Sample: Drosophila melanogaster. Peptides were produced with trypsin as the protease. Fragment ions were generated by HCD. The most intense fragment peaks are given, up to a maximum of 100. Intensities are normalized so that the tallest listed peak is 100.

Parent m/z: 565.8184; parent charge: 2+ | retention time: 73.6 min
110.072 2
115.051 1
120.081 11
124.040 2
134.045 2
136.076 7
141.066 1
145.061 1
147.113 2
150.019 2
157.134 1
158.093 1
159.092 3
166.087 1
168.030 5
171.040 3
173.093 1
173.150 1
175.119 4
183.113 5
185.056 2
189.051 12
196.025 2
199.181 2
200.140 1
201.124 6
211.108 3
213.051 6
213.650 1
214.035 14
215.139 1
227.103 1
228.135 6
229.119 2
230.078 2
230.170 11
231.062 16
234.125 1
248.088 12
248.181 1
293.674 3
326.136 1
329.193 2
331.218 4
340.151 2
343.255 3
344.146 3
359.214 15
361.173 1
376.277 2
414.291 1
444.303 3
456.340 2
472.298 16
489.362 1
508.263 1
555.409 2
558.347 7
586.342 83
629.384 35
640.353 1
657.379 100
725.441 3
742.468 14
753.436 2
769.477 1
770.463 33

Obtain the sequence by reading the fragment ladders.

With m/z 565.8184 and charge 2+, the precursor has a neutral mass of 1129.622 Da.

y ions, from the C-terminus, starting at water plus a proton (19.018):
y1 134.045: +115.027 = D
y2 248.088: +114.043 = N
y3 361.173: +113.085 = L/I
Step from the last y ion to MH+: 769.46 = a stretch that the mass alone does not identify

Starting from a proton (1.007), the b series reads from the N-terminus:
b1 359.214: +358.207 = E with the terminal +229.16
b2 472.298: +113.084 = L/I
b3 586.342: +114.044 = N
b4 657.379: +71.037 = A
b5 770.463: +113.084 = L/I
Difference between MH+ less water and the last b ion: 342.16 = a stretch that the mass alone does not identify

The spectrum matches [TMT6plex]-ELNALLND, whose calculated mass is 1129.618 Da. These steps cannot tell L from I.

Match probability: 0.99
Fragment ions:
- y1 +D, 134.045
- y2 +N, 248.088
- y3 +L, 361.173
- b1 +[TMT6plex]-E, 359.214
- b2 +L, 472.298
- b3 +N, 586.342
- b4 +A, 657.379
- b5 +L, 770.463
- y2-H2O, 230.078
- y2-NH3, 231.062
- y3-NH3, 344.146
- b4-NH3, 640.353
- b5-NH3, 753.436
- a1, 331.218
- a2, 444.303
- a3, 558.347
- a4, 629.384
- a5, 742.468
- internal-LN-CO, 200.140
- internal-LN, 228.135
- intact tag, 230.170